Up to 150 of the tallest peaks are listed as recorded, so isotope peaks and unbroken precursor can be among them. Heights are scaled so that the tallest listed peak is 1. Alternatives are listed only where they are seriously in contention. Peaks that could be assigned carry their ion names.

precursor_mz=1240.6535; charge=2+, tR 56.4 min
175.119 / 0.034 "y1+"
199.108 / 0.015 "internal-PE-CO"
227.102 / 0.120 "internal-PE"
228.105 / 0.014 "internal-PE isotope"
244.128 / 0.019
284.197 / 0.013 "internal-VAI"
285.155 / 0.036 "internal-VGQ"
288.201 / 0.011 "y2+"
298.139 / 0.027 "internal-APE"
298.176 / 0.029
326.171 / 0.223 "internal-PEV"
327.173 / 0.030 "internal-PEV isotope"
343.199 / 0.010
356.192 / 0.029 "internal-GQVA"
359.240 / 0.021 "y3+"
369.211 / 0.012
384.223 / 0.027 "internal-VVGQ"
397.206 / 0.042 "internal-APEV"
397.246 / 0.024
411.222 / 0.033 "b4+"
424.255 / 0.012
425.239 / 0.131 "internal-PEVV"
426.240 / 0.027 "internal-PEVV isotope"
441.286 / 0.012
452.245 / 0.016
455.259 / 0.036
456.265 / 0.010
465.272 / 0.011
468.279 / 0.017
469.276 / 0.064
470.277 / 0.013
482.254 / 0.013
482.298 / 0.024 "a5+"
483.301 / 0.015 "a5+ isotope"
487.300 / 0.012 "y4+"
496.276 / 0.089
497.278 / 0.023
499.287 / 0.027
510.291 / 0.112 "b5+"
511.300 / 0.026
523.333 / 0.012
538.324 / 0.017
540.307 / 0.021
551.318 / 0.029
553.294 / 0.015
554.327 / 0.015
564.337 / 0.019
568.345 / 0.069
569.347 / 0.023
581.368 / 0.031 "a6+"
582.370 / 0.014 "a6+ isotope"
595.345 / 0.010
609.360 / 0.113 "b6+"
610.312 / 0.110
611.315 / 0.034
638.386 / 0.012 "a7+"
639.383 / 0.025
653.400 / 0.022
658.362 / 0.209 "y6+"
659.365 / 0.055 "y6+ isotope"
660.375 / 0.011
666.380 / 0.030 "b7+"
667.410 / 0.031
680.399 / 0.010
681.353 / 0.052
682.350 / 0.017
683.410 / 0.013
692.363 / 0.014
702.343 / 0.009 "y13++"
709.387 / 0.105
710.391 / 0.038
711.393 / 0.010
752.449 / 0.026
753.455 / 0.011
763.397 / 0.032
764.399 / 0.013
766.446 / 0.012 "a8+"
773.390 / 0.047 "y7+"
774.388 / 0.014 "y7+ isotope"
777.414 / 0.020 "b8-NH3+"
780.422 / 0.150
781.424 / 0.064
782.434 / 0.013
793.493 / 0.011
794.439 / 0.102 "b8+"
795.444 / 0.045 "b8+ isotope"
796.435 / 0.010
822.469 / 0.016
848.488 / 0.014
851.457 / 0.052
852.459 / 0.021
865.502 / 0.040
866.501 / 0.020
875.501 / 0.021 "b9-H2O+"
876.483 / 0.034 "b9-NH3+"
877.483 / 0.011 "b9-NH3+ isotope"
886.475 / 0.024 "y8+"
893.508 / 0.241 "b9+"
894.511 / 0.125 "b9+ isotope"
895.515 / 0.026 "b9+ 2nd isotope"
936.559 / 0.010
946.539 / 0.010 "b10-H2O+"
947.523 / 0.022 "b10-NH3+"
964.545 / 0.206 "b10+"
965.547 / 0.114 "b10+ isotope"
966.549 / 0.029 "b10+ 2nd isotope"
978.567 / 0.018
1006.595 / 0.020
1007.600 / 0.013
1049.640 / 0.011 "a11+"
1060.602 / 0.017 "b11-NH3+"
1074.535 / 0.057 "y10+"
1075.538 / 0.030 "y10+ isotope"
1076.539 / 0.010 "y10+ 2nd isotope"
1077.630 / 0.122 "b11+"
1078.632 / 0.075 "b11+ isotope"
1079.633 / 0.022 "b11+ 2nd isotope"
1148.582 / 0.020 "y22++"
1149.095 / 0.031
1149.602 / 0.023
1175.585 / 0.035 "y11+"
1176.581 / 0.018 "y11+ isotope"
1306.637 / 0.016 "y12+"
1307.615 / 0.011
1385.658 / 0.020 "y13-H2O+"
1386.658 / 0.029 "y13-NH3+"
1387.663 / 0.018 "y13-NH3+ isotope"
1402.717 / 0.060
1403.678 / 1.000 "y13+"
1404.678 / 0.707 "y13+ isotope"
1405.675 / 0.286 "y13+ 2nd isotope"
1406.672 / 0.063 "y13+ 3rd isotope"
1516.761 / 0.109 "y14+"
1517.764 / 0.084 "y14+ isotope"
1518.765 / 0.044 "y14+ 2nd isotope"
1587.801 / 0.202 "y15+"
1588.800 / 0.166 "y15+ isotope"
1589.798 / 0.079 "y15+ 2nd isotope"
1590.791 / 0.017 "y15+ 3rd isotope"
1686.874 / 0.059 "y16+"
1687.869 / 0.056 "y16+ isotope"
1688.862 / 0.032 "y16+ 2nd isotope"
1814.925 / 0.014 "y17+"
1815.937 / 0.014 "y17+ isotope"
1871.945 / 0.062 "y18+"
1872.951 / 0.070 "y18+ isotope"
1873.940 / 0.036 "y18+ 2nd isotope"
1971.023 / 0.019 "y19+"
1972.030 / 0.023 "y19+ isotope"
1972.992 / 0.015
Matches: {"IAPEVVGQVAIPMTGMIN[+0.9840]GNQAIR": "confident, 99%"}
Modified residues: deamidation on N18
Elemental formula: C107H182N30O33S2
Calculated monoisotopic mass: 2479.2927 Da
Precursor error: -0.1 ppm
Matched intensity: 77%
From protein: Bcl-2-like protein 15 (BCL2L15, Q5TBC7)
Location: 126-149
Measured neutral mass: 2479.292 Da

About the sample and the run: The specimen is from Homo sapiens. Spectra were acquired by HCD fragmentation.